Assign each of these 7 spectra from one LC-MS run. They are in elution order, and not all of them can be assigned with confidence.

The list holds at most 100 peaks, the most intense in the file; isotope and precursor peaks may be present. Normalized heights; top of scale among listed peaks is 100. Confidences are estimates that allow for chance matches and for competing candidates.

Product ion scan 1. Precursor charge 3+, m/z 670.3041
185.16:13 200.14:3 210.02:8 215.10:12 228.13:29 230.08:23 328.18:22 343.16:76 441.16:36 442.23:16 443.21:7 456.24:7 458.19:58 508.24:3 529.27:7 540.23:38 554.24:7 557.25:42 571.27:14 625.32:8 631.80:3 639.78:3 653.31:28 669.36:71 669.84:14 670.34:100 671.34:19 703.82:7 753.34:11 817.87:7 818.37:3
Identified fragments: y10²⁺ at 639.78; y11²⁺ at 703.82; y12²⁺ at 753.34; y13²⁺ at 817.87; y13²⁺+i at 818.37
Proposed sequence: ETAAEVQAC(+57.02)RDEC(+57.02)QALR selected as M+2 (prob. 45%); ETAAEVQGC(+57.02)REEC(+57.02)QALR selected as M+2 (prob. 35%); other (prob. 20%)
Another sequence also explains some of the peaks.

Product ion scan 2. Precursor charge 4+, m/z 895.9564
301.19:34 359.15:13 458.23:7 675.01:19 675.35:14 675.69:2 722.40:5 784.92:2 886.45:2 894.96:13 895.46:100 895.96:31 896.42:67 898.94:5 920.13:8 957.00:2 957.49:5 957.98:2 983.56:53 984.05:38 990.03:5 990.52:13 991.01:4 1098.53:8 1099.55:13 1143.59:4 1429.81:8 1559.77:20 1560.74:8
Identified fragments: y3 at 301.19; y19²⁺ at 990.03; b3 at 359.15; b4 at 458.23; b20-NH3²⁺ at 1098.53; y19²⁺+i at 990.52
Proposed sequence: TQEVLSQQQTTASAQPVTWKSDHSGATAQIVPGK selected as M+1 (prob. 55%); other (prob. 45%)

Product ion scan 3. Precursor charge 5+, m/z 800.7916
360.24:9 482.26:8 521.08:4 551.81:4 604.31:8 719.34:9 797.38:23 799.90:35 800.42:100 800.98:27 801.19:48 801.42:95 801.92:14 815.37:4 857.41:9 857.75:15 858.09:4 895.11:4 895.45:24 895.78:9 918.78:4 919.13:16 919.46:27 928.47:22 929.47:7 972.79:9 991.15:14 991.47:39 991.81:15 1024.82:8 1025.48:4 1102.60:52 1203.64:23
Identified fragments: y3 at 360.24; y5 at 604.31; y6 at 719.34; y22³⁺ at 857.41; y23³⁺ at 895.11; y24³⁺ at 918.78; y26³⁺ at 991.15; y27³⁺ at 1024.82; b8 at 928.47; prec-NH3⁵⁺ at 797.38; y22³⁺+i at 857.75; y22³⁺+2i at 858.09; b8+i at 929.47; y26³⁺+i at 991.47; y26³⁺+2i at 991.81
Proposed sequence: GWFHSSLLTGC(+57.02)AIDNHAPYRELLTHGFTVDEN(+0.98)GRK (prob. 60%); other (prob. 40%)

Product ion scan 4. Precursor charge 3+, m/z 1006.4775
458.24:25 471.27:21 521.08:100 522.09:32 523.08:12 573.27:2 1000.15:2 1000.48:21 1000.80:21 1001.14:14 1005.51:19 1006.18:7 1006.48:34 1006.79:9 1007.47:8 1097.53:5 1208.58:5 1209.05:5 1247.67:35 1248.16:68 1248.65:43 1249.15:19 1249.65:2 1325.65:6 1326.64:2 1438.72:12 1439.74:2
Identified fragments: y4 at 458.24; y5 at 573.27; y22²⁺ at 1208.58; prec-H2O³⁺ at 1000.15; prec-NH3³⁺ at 1000.48; prec-NH3³⁺+i at 1000.80; prec-NH3³⁺+2i at 1001.14
Proposed sequence: QELMVGVDKTVDHMKEEAANFADPADR selected as M+1 (prob. 60%); other (prob. 40%)

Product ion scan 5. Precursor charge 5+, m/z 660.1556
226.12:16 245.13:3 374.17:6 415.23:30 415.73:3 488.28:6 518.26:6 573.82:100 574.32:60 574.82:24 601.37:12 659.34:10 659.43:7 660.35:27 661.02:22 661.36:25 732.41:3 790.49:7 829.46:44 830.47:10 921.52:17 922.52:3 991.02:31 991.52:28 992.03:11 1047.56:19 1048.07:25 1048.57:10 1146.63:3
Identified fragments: y4 at 488.28; y5 at 601.37; y6 at 732.41; y7 at 829.46; y7²⁺ at 415.23; b10²⁺ at 518.26; b21²⁺ at 991.02; b22²⁺ at 1047.56; internal PF at 245.13; internal PFE at 374.17; y7²⁺+i at 415.73; y7+i at 830.47; b21²⁺+i at 991.52; b21²⁺+2i at 992.03; b22²⁺+i at 1048.07; b22²⁺+2i at 1048.57
Proposed sequence: VRGAHNQSNALAALALGHAAGLPFEPMLEALR selected as M+1 (prob. 60%); other (prob. 40%)

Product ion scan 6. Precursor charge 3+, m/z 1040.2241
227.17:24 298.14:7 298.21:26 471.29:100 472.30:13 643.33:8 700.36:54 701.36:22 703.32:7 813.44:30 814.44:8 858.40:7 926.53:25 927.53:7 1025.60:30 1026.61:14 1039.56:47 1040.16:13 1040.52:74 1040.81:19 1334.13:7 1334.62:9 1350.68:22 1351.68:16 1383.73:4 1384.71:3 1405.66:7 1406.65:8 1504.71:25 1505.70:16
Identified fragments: y5 at 471.29; y7 at 643.33; y8 at 700.36; y9 at 813.44; y10 at 926.53; y11 at 1025.60; y15 at 1383.73; b12 at 1350.68; b15-NH3 at 1504.71; prec³⁺ at 1039.56; internal LI at 227.17; y5+i at 472.30; y8+i at 701.36; y9+i at 814.44; y10+i at 927.53; y11+i at 1026.61; b12+i at 1351.68; b15-NH3+i at 1505.70
Proposed sequence: FTTSSTELDRVLGGGLVDGSVVLIGGDPGIGK selected as M+2 (prob. 90%)

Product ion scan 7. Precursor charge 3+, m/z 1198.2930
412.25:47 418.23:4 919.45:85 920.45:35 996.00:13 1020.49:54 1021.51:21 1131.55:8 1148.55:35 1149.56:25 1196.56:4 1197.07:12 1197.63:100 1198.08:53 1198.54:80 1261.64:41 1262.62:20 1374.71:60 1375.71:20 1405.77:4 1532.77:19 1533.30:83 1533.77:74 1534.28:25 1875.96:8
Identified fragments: y4 at 418.23; y8 at 919.45; y9 at 1020.49; y10 at 1148.55; y11 at 1261.64; y12 at 1374.71; b18 at 1875.96; b19²⁺ at 996.00; y10-NH3 at 1131.55; internal LLQG at 412.25; y8+i at 920.45; y10+i at 1149.56; y12+i at 1375.71
Proposed sequence: LLLQGAEDAKFAFSEAALDQVILQTPEFQVDGK selected as M+1 (prob. 90%)

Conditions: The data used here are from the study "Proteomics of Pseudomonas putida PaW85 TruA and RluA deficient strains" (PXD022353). The sample derives from Pseudomonas putida KT2440. Recorded for this sample: strain: PaW85 (KT2440 isogenic); material: whole cells; genotype: wild type; medium: M9 glucose + casamino acids; time: mid-log phase. The digesting enzyme was trypsin. Spectrometer: LTQ Orbitrap XL.